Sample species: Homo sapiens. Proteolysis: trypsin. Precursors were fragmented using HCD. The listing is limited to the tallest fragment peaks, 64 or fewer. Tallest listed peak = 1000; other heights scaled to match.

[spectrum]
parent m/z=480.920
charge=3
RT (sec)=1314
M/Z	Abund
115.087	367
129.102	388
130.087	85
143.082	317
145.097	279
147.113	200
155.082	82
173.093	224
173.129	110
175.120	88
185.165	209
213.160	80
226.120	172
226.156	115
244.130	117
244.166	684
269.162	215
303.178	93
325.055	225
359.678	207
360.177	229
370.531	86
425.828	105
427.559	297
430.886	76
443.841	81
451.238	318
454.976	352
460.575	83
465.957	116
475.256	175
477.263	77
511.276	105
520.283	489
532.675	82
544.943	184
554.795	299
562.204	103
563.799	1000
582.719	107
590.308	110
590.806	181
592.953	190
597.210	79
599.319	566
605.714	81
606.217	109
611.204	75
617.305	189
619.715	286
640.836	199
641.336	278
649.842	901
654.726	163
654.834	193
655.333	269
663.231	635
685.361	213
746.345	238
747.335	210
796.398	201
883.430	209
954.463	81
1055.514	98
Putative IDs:
1. AATASPTRGPEGTPK (confident, 99%)
Calculated mass: 1439.7369 Da
Share of listed intensity explained: 53%
Cleavages seen: 7 of 14
Protein: Complement component C1q receptor (CD93, Q9NPY3)
Position in protein: 497-511
What each peak is:
a2	115.09
y1-H2O	129.10
y1-NH3	130.09
b2	143.08
int(AT-CO)	145.10
y1	147.11
int(GP)	155.08
int(AT)	173.09
b3-H2O	226.12
y2-H2O	226.16
b3	244.13
y2	244.17
y10-H2O++	511.28
y10++	520.28
y11-H2O++	554.80
y11++	563.80
y12-H2O++	590.31
y12-NH3++	590.81
y12++	599.32
y13-H2O++	640.84
y13-H2O++ isotope	641.34
y13++	649.84
y7	685.36
b9-NH3	796.40